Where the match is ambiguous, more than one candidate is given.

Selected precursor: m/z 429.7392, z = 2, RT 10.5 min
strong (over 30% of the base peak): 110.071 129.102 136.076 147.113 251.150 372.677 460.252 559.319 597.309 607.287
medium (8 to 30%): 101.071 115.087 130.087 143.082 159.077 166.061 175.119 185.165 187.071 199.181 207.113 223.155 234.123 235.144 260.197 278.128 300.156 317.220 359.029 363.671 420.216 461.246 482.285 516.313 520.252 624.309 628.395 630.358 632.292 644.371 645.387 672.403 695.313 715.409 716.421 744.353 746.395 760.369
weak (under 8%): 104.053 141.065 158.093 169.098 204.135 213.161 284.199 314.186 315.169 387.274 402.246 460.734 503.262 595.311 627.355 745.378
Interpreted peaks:
147.113 → y1 +K
204.135 → y2 +G
460.252 → y5 +GAQ
559.319 → y6 +V
672.403 → y7 +L
187.071 → b2 +GE
300.156 → b3 +L
129.102 → y1-H2O
130.087 → y1-NH3
315.169 → y3-NH3
159.077 → a2
101.071 → Imm-Q
Call: GELVGAQGK - very high, 99%
Mods: none | Chemical formula: C36H63N11O13 | Calculated monoisotopic mass: 857.4607 Da | Bond coverage: 5 of 8 | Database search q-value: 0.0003 | Source protein: Gliding motility-associated lipoprotein GldK (Celly_0759, F0RCB4) | Species: Cellulophaga lytica | Measured neutral mass: 857.464 Da
Looks chimeric with: AAAQEIVR/2 at m/z 429.25, with b2 143.082, y1 175.119, y3 387.274, y4 516.313, y5 644.371, y6 715.409

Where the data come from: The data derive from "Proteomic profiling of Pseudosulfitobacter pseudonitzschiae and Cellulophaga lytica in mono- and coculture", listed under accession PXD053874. The study's record names Cellulophaga lytica and Pseudosulfitobacter pseudonitzschiae. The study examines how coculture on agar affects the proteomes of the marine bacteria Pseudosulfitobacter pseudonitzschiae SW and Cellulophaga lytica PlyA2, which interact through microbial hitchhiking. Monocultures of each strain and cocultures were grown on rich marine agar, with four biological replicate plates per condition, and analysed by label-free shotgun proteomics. Sample conditions: material: cells from agar colonies; medium: RMAR agar (1.2% agar). Protease for the digest: trypsin. Acquired on Orbitrap Exploris 480 with HCD.